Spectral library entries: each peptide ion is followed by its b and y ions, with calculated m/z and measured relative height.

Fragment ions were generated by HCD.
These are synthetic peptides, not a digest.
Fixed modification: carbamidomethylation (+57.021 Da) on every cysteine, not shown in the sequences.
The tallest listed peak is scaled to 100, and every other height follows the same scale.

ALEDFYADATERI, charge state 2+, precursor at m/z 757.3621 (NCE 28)
185.128 56 b2+ / 288.203 8 y2+ / 314.171 12 b3+ / 417.246 8 y3+ / 429.198 25 b4+
469.733 2 y8++ / 518.293 18 y4+ / 543.267 2 y9++ / 576.266 17 b5+ / 589.330 29 y5+
665.302 5 y11++ / 691.815 2 b12++ / 704.357 51 y6+ / 721.844 2 y12++ / 739.330 9 b6+
775.394 97 y7+ / 810.367 3 b7+ / 925.394 2 b8+ / 938.458 100 y8+ / 996.431 1 b9+
1085.526 37 y9+ / 1200.553 47 y10+ / 1329.596 36 y11+

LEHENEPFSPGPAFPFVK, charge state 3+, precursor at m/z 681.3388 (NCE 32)
147.113 21 y1+ / 197.128 4 y3++ / 243.134 8 b2+ / 246.181 12 y2+ / 376.664 4 b6++
380.193 14 b3+ / 393.250 5 y3+ / 403.234 75 y7++ / 425.190 49 b7++ / 431.745 15 y8++
480.271 99 y9++ / 490.302 80 y4+ / 498.725 6 b8++ / 509.235 21 b4+ / 523.787 16 y10++
542.241 10 b9++ / 623.278 23 b5+ / 637.371 31 y5+ / 708.408 19 y6+ / 752.321 100 b6+
805.461 52 y7+ / 849.374 9 b7+ / 862.482 76 y8+ / 959.535 82 y9+ / 996.442 19 b8+
1046.567 20 y10+ / 1083.474 22 b9+ / 1193.635 4 y11+

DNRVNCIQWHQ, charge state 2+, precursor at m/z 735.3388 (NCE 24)
147.076 19 y1+ / 284.135 49 y2+ / 386.178 3 b3+ / 470.215 23 y3+ / 485.247 3 b4+
500.735 3 b8++ / 593.775 6 b9++ / 598.273 11 y4+ / 599.290 5 b5+ / 620.804 3 y9++
662.304 85 b10++ / 677.825 100 y10++ / 711.357 3 y5+ / 759.320 3 b6+ / 871.388 3 y6+
872.404 13 b7+ / 985.431 3 y7+ / 1000.463 29 b8+ / 1084.499 2 y8+ / 1186.542 35 b9+
1323.601 6 b10+

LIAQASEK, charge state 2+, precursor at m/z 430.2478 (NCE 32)
147.113 18 y1+ / 227.175 22 b2+ / 276.155 13 y2+ / 298.213 1 b3+ / 363.187 16 y3+
434.225 24 y4+ / 562.283 10 y5+ / 633.320 100 y6+ / 746.404 18 y7+

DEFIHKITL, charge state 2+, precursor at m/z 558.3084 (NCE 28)
132.102 13 y1+ / 233.150 68 y2+ / 245.077 100 b2+ / 306.197 8 y5++ / 346.234 2 y3+
362.739 9 y6++ / 385.695 2 b6++ / 392.145 60 b3+ / 436.274 52 y7++ / 442.237 10 b7++
474.329 32 y4+ / 492.761 32 b8++ / 500.795 15 y8++ / 505.229 7 b4+ / 611.388 78 y5+
642.288 14 b5+ / 724.472 25 y6+ / 770.383 26 b6+ / 871.540 14 y7+ / 883.467 35 b7+
984.515 5 b8+

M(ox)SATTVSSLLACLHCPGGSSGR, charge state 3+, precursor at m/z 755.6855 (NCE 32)
175.119 32 y1+ / 235.075 68 b2+ / 306.112 34 b3+ / 407.159 8 b4+ / 520.247 7 y6+
617.300 86 y7+ / 629.774 8 y12++ / 686.316 12 y13++ / 742.858 12 y14++ / 777.331 51 y8+
786.375 34 y15++ / 829.891 100 y16++ / 879.425 51 y17++ / 914.390 41 y9+ / 929.949 36 y18++
980.472 36 y19++ / 1015.991 13 y20++ / 1027.474 13 y10+ / 1187.504 38 y11+ / 1258.542 44 y12+
1371.626 22 y13+

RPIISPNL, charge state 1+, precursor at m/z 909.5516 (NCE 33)
246.145 15 y2+ / 254.161 35 b2+ / 343.198 84 y3+ / 430.230 37 y4+ / 480.329 43 b4+
567.361 63 b5+ / 664.414 30 b6+ / 753.451 33 y7+ / 778.457 100 b7+

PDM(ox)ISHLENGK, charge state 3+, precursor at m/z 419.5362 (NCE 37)
147.113 92 y1+ / 204.134 100 y2+ / 213.087 54 b2+ / 318.177 65 y3+ / 349.152 9 b6++
349.185 18 y6++ / 360.122 75 b3+ / 392.701 30 y7++ / 447.220 60 y4+ / 449.243 10 y8++
473.206 7 b4+ / 560.304 72 y5+ / 697.363 27 y6+ / 784.395 71 y7+ / 897.479 9 y8+